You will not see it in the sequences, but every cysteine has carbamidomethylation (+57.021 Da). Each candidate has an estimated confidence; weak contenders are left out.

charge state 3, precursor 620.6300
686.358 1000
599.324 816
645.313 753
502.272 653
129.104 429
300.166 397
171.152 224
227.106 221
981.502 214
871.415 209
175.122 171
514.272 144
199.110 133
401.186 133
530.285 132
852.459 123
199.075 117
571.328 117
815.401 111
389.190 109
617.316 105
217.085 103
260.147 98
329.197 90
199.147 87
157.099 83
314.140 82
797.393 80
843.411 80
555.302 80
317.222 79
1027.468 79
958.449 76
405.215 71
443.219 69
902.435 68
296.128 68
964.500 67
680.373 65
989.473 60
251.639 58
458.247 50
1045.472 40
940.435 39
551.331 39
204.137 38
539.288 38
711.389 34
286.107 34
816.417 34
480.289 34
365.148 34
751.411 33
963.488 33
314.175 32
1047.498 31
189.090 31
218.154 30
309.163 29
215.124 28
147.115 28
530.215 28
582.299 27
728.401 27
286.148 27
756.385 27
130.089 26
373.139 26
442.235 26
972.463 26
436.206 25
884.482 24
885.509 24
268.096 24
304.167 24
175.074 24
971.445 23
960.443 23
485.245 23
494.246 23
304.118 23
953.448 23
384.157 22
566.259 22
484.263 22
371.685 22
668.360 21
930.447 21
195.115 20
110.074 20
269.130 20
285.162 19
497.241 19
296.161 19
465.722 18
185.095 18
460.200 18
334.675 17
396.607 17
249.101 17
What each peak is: 175.122: y1 +R; 304.167: y2 +E; 405.215: y3 +T; 502.272: y4 +P; 251.639: y4++; 599.324: y5 +P; 300.166: y5++; 686.358: y6 +S; 815.401: y7 +E; 902.435: y8 +S; 989.473: y9 +S; 843.411: b15++; 484.263: y4-H2O; 485.245: y4-NH3; 582.299: y5-NH3; 334.675: y6-H2O++; 797.393: y7-H2O; 314.175: b5-H2O++; 157.099: SP-CO internal; 175.074: SS internal; 185.095: SP internal; 189.090: ES-CO internal; 195.115: PP internal; 199.075: ES-H2O internal; 199.110: PT internal; 217.085: ES internal; 227.106: PE internal; 286.107: ESS-H2O internal; 296.128: PES-H2O internal; 304.118: ESS internal; 314.140: PES internal; 530.215: PESSE internal
Possible sequences:
1) DLRIM[Oxidation]PESSESPPTER | 99%
Calculated monoisotopic mass: 1858.8731 Da
Precursor error: -2.6 ppm
Bonds covered: 9 of 15
Observed mass: 1858.868 Da
Residues whose order the peaks leave open: D1-E7

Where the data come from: The sample was obtained from Homo sapiens. Precursors were fragmented using HCD.